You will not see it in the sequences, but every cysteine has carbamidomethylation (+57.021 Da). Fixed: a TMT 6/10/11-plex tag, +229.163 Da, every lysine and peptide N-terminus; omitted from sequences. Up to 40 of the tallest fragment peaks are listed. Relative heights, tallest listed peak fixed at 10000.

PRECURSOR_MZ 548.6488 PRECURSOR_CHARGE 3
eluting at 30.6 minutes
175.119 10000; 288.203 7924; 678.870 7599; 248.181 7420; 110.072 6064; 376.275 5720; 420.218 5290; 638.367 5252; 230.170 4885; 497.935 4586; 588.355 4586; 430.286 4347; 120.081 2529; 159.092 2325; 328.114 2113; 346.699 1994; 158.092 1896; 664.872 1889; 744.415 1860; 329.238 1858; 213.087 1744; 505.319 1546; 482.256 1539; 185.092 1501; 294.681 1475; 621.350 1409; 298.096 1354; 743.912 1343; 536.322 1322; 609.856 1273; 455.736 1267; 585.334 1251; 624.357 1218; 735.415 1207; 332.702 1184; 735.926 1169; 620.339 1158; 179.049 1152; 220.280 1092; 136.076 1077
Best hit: LSLGGVRDEAEIR
How sure: strong, 90%
Calculated mass: 1642.9205 Da | Error: +2.5 ppm | Share of listed intensity explained: 33% | Bonds covered: 3 of 12 | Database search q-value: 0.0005 | Protein: Lon protease (lon, A0ABX6NC79) | Residues: 392-404 | Taxon: Oceanidesulfovibrio marinus | Observed mass: 1642.925 Da
Marked peaks: y1-NH3 = 158.092, y1 = 175.119, intact tag = 230.170, y2 = 288.203, b2 = 430.286, b11^2 = 678.870, b12^2 = 735.415

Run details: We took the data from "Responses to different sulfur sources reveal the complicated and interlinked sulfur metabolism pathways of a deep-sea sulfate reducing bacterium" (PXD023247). The sample was prepared from Oceanidesulfovibrio marinus. Sample details: run type: fraction series; strain: CS1; material: cells. Protease: trypsin. Which instrument and fragmentation? Q Exactive Plus and HCD.